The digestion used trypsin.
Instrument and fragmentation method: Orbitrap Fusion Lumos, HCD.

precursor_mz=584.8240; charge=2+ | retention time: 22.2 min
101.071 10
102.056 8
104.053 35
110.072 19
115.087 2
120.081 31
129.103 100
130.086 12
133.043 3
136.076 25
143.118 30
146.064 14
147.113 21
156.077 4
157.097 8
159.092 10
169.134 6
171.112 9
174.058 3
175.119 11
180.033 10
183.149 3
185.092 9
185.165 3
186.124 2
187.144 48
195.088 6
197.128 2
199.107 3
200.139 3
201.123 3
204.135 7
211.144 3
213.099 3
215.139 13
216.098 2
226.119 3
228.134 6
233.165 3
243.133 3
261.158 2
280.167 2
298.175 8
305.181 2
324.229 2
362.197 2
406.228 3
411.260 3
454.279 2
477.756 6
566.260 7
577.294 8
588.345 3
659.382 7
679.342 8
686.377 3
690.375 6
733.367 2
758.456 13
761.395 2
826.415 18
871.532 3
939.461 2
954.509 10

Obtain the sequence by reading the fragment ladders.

For precursor m/z 584.8240 and charge 2+: neutral mass 1167.633 Da.

The y series goes from the C-terminus, and its starting value is water plus a proton (19.018):
y1 147.113: +128.095 = K
y2 204.135: +57.022 = G
y3 305.181: +101.046 = T
y4 406.228: +101.047 = T
y5 566.260: +160.032 = C(+57.02)
y6 679.342: +113.082 = L/I
y7 826.415: +147.073 = F
y8 954.509: +128.094 = K
Going from the last y ion to the whole peptide (MH+): 214.13 = a gap that may be L/I + T (this step gives no order)

Together the steps give [214.13]KFLC(+57.02)TTGK, with each open stretch written as its mass. Each L may be isoleucine.

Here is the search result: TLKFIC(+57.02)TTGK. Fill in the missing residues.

The gap of 214.13 is TL, calculated 214.132.
Total: 1167.632 Da calculated, 1167.633 Da from the precursor.

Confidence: near certain
Annotation:
| m/z | ion |
|---|---|
| 120.081 | immonium F |
| 129.103 | y1-H2O |
| 130.086 | y1-NH3 |
| 133.043 | immonium C(cam) |
| 147.113 | y1 |
| 186.124 | y2-H2O |
| 187.144 | a2 |
| 197.128 | b2-H2O |
| 204.135 | y2 |
| 215.139 | b2 |
| 305.181 | y3 |
| 406.228 | y4 |
| 477.756 | y8++ |
| 566.260 | y5 |
| 679.342 | y6 |
| 826.415 | y7 |
| 954.509 | y8 |